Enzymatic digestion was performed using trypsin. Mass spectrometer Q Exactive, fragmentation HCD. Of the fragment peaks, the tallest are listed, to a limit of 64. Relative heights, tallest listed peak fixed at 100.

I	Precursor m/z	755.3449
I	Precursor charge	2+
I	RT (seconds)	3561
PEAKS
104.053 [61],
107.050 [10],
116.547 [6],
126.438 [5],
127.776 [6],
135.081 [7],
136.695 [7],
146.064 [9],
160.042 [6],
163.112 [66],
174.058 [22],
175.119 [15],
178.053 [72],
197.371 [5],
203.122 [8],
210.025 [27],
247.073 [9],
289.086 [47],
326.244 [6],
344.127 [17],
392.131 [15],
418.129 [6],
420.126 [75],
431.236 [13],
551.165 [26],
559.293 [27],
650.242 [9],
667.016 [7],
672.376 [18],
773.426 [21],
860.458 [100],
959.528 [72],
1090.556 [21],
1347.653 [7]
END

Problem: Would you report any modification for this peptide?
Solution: Yes, the following: acetylation on the N-terminus.

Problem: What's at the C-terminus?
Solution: R (arginine).

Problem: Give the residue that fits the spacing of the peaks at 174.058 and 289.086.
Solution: The difference is 115.028, which corresponds to aspartate (D), residue mass 115.027.

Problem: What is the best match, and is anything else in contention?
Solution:
- (ac)-MDMMVSTLQQQR - 99%

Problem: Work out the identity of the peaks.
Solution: y1 (175.119) | y3 (431.236) | y4 (559.293) | y5 (672.376) | y6 (773.426) | y7 (860.458) | y8 (959.528) | b1 (174.058) | b2 (289.086) | b3 (420.126) | b4 (551.165) | a1 (146.064) | a3 (392.131) | int. DM (247.073) | imm M (104.053)